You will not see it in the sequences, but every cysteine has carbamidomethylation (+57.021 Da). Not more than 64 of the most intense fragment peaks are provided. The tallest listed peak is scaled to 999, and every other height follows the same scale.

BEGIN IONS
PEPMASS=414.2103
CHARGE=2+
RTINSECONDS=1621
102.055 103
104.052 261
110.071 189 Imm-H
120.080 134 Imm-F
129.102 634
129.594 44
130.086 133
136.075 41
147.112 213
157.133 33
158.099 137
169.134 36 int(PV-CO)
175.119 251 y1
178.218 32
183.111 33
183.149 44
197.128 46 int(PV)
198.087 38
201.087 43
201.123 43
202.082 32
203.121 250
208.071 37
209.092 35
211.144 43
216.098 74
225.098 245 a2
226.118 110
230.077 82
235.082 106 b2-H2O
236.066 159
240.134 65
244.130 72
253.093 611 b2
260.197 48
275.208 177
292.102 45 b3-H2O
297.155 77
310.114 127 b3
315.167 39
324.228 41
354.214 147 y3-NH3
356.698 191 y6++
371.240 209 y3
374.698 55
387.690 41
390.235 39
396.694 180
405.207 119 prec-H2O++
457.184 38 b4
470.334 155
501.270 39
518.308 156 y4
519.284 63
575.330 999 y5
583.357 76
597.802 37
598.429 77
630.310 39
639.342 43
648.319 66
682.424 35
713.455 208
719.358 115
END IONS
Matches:
#1 DHGFPVR (confidence 99%)
Mods: none; Monoisotopic mass: 826.4086 Da; Mass error: -3.1 ppm; Matched intensity: 45%; Cleavages seen: 5 of 6; Source protein: Sulfite oxidase, mitochondrial (SUOX, P51687); Protein positions: 360-366; Neutral mass: 826.406 Da; Residues the ladder does not order: P5-V6

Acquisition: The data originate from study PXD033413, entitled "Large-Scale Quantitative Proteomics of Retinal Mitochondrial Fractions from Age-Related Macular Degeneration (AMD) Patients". Sample source (organism): Homo sapiens. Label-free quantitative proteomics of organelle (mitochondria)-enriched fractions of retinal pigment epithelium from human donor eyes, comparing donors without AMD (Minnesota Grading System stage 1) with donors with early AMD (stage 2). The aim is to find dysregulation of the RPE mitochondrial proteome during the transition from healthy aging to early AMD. Protease used: trypsin. Instrument used: Orbitrap Fusion Lumos.